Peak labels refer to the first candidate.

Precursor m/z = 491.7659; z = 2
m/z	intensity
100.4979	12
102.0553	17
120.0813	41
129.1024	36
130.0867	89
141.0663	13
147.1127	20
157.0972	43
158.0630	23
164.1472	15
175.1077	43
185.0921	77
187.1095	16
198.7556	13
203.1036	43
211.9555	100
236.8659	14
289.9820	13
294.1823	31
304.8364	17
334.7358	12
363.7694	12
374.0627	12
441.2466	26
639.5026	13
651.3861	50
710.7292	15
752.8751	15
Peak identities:
y1 +K: 147.1127
y2 +F: 294.1823
y3 +F: 441.2466
y5 +PL: 651.3861
b2 +TT: 203.1036
y1-H2O: 129.1024
y1-NH3: 130.0867
b2-H2O: 185.0921
a2: 175.1077
E immonium: 102.0553
F immonium: 120.0813
Putative peptide: TTEPLFFK
Match confidence: 0.99
Calculated monoisotopic mass: 981.5171 Da
Intensity explained: 57%
Bonds covered: 5 of 7
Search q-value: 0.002
Protein's organism: Bacillus subtilis
Neutral mass: 981.517 Da
Stretches of unproven order: P4-L5

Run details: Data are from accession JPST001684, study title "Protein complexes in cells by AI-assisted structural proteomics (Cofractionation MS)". The sample derives from Bacillus subtilis subsp. subtilis str. 168. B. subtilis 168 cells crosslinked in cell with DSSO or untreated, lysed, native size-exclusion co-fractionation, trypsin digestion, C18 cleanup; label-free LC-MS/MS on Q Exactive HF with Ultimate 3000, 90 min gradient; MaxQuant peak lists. Experimental condition: strain: 168. Enzyme used for proteolysis: trypsin.